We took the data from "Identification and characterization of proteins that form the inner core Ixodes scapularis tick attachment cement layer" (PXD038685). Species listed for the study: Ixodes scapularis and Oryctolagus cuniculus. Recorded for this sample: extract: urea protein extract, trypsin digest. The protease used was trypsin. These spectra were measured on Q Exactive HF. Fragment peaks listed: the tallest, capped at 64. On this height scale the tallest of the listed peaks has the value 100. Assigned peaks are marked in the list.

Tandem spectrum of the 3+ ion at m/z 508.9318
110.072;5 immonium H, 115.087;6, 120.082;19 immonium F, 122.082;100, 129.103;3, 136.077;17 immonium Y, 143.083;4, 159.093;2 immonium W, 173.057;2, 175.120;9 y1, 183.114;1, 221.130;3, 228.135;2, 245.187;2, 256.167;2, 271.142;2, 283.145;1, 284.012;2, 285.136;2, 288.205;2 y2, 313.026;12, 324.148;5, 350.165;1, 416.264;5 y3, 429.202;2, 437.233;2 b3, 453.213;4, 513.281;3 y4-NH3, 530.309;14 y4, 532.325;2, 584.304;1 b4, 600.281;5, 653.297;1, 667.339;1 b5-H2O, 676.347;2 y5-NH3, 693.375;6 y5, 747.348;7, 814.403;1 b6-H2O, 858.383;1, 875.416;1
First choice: IWHFTFYNQLR - very high, 99%
Calculated mass: 1523.7674 Da; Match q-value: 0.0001; Taxon: Ixodes scapularis; Observed mass: 1523.774 Da